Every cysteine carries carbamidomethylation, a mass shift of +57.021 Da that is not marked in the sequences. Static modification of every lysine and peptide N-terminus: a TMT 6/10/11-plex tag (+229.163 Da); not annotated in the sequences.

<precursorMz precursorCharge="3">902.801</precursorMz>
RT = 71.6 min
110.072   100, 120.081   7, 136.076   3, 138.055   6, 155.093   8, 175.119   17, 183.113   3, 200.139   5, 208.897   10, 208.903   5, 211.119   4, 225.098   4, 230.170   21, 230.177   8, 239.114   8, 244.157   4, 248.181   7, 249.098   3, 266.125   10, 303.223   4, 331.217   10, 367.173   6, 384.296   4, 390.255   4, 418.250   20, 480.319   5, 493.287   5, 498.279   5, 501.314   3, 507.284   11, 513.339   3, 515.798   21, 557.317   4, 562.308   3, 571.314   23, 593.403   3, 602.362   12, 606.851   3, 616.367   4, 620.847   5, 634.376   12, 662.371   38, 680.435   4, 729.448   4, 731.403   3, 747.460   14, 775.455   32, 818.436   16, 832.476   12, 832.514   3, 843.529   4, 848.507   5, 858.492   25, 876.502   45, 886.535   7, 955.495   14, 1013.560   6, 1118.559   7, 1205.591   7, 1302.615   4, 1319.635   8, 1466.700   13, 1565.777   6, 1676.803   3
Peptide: TSPFLTHQVFNSYHSETNIVR - 0.99
Modifications: only the fixed ones; Monoisotopic mass: 2705.3765 Da; Matched intensity: 79%; Bonds covered: 17 of 20; From protein: Glycine dehydrogenase (decarboxylating), mitochondrial (GLDC, P23378); Observed mass: 2705.381 Da
Ions assigned: {"imm H": 110.072, "imm F": 120.081, "imm Y": 136.076, "y1": 175.119, "internal TH-CO": 211.119, "internal HS": 225.098, "whole tag": 230.170, "internal TH": 239.114, "internal HQ": 266.125, "a1": 303.223, "b1": 331.217, "internal THQ": 367.173, "a2": 390.255, "b2": 418.250, "b7-H2O++": 498.279, "y4": 501.314, "b7++": 507.284, "b8-H2O++": 562.308, "b8++": 571.314, "y5": 602.362, "b9++": 620.847, "a4": 634.376, "b4": 662.371, "y6": 731.403, "a5": 747.460, "b5": 775.455, "y7": 818.436, "a6": 848.507, "b6-H2O": 858.492, "b6": 876.502, "y8": 955.495, "b7": 1013.560, "y9": 1118.559, "y10": 1205.591, "y11-NH3": 1302.615, "y11": 1319.635, "y12": 1466.700, "y13": 1565.777, "y14-NH3": 1676.803}

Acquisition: The sample derives from Homo sapiens. Sample conditions: run type: fraction series; material: cells; fraction: 8. Protease used: trypsin. Instrument and fragmentation method: Q Exactive HF, HCD.